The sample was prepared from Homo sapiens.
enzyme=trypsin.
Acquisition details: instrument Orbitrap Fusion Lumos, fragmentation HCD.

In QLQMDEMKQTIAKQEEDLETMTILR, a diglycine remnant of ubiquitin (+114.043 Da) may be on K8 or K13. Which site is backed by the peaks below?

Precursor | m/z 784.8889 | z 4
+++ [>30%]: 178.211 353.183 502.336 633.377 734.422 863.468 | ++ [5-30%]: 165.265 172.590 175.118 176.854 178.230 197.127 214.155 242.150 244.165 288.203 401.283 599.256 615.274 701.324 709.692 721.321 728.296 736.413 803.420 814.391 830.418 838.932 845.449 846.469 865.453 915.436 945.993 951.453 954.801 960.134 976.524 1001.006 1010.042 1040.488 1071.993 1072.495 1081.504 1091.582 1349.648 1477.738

The modification sits at K8, so the peptide is QLQMDEMK(+114.04)QTIAKQEEDLETMTILR. What is seen for y13^2 at 803.420, y14^2 at 838.932 and y16^2 at 945.993 fits K8 and does not fit K13.

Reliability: almost certain
Identified fragments: 734.422 -> y6; 502.336 -> y4; 633.377 -> y5; 863.468 -> y7; 353.183 -> b3-NH3; 1091.582 -> y9; 1072.495 -> b17-NH3^2; 945.993 -> y16^2; 1349.648 -> y11; 728.296 -> b6-NH3; 214.155 -> a2; 288.203 -> y2; 401.283 -> y3; 838.932 -> y14^2; 803.420 -> y13^2; 242.150 -> b2; 599.256 -> b5-NH3; 1071.993 -> b17-H2O^2; 1010.042 -> y17^2; 845.449 -> y7-H2O; 1477.738 -> y12; 615.274 -> b9-NH3^2; 1001.006 -> y17-H2O^2; 830.418 -> b13^2; 175.118 -> y1